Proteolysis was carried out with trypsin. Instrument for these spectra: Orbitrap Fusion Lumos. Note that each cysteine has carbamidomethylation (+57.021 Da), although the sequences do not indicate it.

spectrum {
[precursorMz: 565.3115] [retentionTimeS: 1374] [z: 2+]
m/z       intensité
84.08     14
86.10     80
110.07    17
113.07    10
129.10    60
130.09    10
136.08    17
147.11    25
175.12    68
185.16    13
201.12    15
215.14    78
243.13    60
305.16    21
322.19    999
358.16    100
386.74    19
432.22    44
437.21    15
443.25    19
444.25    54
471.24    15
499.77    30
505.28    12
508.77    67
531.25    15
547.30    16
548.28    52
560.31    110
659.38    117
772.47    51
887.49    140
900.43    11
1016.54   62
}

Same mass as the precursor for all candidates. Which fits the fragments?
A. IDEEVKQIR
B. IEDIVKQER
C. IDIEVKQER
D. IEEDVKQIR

B (IEDIVKQER). Matched fragment ions of the b and y series: 6 for A, 13 for B, 7 for C and 6 for D.

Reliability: confident, 99%
Interpreted peaks:
84.08: imm K-NH3
86.10: imm L/I
175.12: y1+
215.14: a2+
243.13: b2+
358.16: b3+
386.74: y6++
432.22: y3+
443.25: a4+
444.25: y7++
471.24: b4+
499.77: y8-H2O++
508.77: y8++
560.31: y4+
659.38: y5+
772.47: y6+
887.49: y7+
1016.54: y8+